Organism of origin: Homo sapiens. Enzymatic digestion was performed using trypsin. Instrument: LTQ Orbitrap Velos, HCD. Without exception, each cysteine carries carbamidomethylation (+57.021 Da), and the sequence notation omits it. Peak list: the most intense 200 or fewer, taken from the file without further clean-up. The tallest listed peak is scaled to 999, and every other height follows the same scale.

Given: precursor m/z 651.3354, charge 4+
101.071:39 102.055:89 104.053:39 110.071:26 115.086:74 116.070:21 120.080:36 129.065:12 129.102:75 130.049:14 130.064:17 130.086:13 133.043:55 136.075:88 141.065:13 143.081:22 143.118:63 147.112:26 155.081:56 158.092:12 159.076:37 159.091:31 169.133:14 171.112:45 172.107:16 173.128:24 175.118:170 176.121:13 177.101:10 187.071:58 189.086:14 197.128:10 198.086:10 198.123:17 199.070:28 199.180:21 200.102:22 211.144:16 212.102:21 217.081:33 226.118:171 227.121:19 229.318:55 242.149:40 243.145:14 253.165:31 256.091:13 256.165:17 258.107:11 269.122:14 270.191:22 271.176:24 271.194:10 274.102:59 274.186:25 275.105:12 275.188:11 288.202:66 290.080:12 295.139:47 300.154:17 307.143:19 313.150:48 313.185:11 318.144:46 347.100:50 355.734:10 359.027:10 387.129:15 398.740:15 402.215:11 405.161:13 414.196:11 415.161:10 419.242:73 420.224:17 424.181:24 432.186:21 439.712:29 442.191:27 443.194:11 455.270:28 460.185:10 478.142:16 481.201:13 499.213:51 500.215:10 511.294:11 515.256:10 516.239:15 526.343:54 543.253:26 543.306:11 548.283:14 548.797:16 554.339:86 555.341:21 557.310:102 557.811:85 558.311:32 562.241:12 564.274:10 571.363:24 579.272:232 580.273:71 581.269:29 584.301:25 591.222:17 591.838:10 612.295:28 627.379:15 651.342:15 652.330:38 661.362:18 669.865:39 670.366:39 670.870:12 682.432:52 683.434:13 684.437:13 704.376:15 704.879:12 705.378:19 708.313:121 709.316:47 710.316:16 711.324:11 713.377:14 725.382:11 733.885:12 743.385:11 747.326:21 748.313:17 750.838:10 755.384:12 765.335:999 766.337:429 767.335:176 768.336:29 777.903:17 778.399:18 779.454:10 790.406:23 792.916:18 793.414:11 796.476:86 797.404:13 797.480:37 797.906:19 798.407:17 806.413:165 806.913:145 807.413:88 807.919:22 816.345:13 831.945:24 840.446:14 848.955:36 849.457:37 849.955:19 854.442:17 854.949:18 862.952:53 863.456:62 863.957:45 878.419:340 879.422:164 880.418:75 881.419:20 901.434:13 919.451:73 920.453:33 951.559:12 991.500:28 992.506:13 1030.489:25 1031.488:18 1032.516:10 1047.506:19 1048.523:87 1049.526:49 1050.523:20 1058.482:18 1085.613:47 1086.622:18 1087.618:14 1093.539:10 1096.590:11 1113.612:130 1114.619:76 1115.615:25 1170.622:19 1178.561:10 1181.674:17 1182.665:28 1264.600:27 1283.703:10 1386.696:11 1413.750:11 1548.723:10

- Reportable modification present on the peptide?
  None.

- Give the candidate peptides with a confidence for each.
  IRGQVKNPGYPQSEGLLGECMIR
Reliability: confident
Other contenders: n/a

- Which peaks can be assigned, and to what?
  175.12: y(1)
288.20: y(2)
419.24: y(3)
579.27: y(4)
708.31: y(5)
765.34: y(6)
878.42: y(7)
439.71: y(7)^2
991.50: y(8)
1048.52: y(9)
1264.60: y(11)
270.19: b(2)
455.27: b(4)
554.34: b(5)
682.43: b(6)
796.48: b(7)
398.74: b(7)^2
1113.61: b(10)
557.31: b(10)^2
669.87: b(12)^2
713.38: b(13)^2
777.90: b(14)^2
806.41: b(15)^2
862.95: b(16)^2
158.09: y(1)-NH3
271.18: y(2)-NH3
402.22: y(3)-NH3
562.24: y(4)-NH3
747.33: y(6)-H2O
748.31: y(6)-NH3
253.17: b(2)-NH3
779.45: b(7)-NH3
1096.59: b(10)-NH3
548.80: b(10)-NH3^2
704.38: b(13)-H2O^2
797.40: b(15)-H2O^2
797.91: b(15)-NH3^2
854.44: b(16)-NH3^2
526.34: a(5)
1085.61: a(10)
143.12: internal-GL-CO
155.08: internal-PG
159.08: internal-EG-CO
171.11: internal-GL
187.07: internal-EG
189.09: internal-SE-CO
198.12: internal-PQ-CO
199.07: internal-SE-H2O
212.10: internal-NP
217.08: internal-SE
226.12: internal-PQ
243.15: internal-KN
256.09: internal-SEG-H2O
269.12: internal-NPG
274.10: internal-SEG
290.08: internal-EC
295.14: internal-PQS-H2O
300.15: internal-EGL
313.15: internal-PQS
318.14: internal-PGY
347.10: internal-GEC
405.16: internal-CMI
432.19: internal-NPGY
442.19: internal-PQSE
460.19: internal-LGEC
478.14: internal-GECM
499.21: internal-PQSEG
543.25: internal-PGYPQ
612.30: internal-PQSEGL
101.07: Imm-Q
102.06: Imm-E
104.05: Imm-M
133.04: Imm-C(cam)
136.08: Imm-Y
176.12: y(1) 13C
227.12: internal-PQ 13C
275.11: internal-SEG 13C
443.19: internal-PQSE 13C
500.22: internal-PQSEG 13C
555.34: b(5) 13C
557.81: b(10)^2 13C
558.31: b(10)^2 13C2
580.27: y(4) 13C
670.37: b(12)^2 13C
670.87: b(12)^2 13C2
683.43: b(6) 13C
704.88: b(13)-H2O^2 13C
705.38: b(13)-H2O^2 13C2
709.32: y(5) 13C
710.32: y(5) 13C2
711.32: y(5) 13C3
766.34: y(6) 13C
767.34: y(6) 13C2
768.34: y(6) 13C3
778.40: b(14)^2 13C
797.48: b(7) 13C
798.41: b(15)-NH3^2 13C
806.91: b(15)^2 13C
807.41: b(15)^2 13C2
807.92: b(15)^2 13C3
854.95: b(16)-NH3^2 13C
863.46: b(16)^2 13C
863.96: b(16)^2 13C2
879.42: y(7) 13C
880.42: y(7) 13C2
881.42: y(7) 13C3
992.51: y(8) 13C
1049.53: y(9) 13C
1050.52: y(9) 13C2
1086.62: a(10) 13C
1087.62: a(10) 13C2
1114.62: b(10) 13C
1115.62: b(10) 13C2
Probable second peptide in the scan: AALQEELQLCK (2+), giving b(2) 143.08, y(1) 147.11, b(3) 256.17, y(2) 307.14, y(3) 420.22, y(4) 548.28, y(6) 790.41, y(7) 919.45, y(8) 1047.51